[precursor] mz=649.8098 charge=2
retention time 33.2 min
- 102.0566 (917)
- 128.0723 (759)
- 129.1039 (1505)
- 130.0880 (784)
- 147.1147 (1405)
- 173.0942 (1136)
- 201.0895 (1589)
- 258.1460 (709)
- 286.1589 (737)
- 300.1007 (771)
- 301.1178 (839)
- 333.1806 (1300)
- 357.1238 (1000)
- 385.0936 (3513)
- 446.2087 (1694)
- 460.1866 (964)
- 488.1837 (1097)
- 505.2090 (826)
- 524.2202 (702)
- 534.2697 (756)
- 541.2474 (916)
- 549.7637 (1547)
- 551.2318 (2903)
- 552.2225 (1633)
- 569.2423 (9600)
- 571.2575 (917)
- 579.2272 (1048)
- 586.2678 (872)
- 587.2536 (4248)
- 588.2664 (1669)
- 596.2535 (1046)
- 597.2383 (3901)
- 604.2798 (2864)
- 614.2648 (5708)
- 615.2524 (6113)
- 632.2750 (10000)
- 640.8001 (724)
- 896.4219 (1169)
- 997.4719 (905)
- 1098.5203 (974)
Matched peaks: 147.1147 y(1)+ | 896.4219 y(7)+ | 997.4719 y(8)+ | 1098.5203 y(9)+ | 549.7637 y(9)++ | 201.0895 b(2)+ | 129.1039 y(1)-H2O+ | 130.0880 y(1)-NH3+ | 258.1460 y(2)-H2O+ | 541.2474 y(9)-NH3++ | 173.0942 a(2)+ | 640.8001 parent-H2O++ | 102.0566 imm(E)
Likeliest peptide: AETTSDFDREK - 0.75
Measured neutral mass: 1297.605 Da

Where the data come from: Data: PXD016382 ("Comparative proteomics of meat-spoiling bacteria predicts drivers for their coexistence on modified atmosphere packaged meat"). Experimental condition: material: bacterial cells; medium: meat simulation medium; time: exponential growth phase. The peptides come from proteins digested with trypsin. Peptides were fragmented with HCD and the spectra were recorded on Q Exactive HF-X.